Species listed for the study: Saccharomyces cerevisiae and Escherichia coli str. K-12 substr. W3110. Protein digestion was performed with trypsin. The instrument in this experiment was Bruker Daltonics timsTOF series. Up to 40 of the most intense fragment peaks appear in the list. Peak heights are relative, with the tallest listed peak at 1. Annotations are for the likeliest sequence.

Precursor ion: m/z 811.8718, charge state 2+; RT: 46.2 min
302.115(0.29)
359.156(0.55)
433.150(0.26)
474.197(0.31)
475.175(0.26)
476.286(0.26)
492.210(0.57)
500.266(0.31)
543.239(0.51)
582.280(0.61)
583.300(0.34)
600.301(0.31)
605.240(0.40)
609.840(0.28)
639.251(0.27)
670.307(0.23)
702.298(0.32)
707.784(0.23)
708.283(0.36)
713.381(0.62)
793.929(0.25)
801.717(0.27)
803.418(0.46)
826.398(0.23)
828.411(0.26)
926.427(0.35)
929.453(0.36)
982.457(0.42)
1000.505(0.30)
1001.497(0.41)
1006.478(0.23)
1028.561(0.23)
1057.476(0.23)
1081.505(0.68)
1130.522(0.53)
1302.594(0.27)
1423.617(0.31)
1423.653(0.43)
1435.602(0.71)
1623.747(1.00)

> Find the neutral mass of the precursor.
Take the m/z, subtract 1.00728, multiply what remains by 2, and you get 1621.729 Da.

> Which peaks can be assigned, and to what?
492.210  y4
359.156  b3
600.301  b5
713.381  b6
828.411  b7
929.453  b8
1000.505  b9
474.197  y4-18
605.240  y5-18

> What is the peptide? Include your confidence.
TEQLQLDTAMWDTA [0.99]

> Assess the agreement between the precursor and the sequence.
theoretical_mz=811.8720; error=-0.2 ppm.

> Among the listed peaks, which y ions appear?
y4.

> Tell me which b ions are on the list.
b3, b5, b6, b7, b8 and b9.

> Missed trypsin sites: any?
The peptide contains none.